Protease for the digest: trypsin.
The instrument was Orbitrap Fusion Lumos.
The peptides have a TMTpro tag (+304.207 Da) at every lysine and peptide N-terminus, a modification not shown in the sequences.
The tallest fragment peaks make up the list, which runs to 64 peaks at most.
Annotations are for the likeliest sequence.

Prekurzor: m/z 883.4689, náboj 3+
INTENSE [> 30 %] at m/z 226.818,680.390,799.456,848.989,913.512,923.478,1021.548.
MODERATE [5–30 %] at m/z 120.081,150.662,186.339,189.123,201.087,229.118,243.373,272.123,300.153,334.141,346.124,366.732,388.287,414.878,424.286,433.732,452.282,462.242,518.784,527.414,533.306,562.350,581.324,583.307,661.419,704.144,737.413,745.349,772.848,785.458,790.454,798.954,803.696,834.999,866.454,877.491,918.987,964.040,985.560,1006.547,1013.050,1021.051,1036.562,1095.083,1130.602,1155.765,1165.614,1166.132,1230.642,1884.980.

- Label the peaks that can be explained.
  799.456 is b9^2 | 1021.548 is b13^2 | 923.478 is b6 | 848.989 is b10^2 | 913.512 is b11^2 | 680.390 is b3 | 562.350 is internal-EK | 866.454 is b5 | 1095.083 is b14^2 | 581.324 is b2 | 1130.602 is b15^2 | 964.040 is b12^2 | 201.087 is internal-AE | 790.454 is b9-H2O^2 | 737.413 is b4 | 1036.562 is b7 | 120.081 is Imm-F | 661.419 is internal-EKV | 189.123 is y2 | 1230.642 is b17^2 | 452.282 is b1 | 1165.614 is b8 | 272.123 is internal-AAE | 229.118 is internal-EV | 424.286 is a1 | 300.153 is y3-H2O | 346.124 is internal-ETD | 334.141 is internal-DFA

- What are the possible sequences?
  FEVGEGIEKVETDFAAEVA
Conf.: very high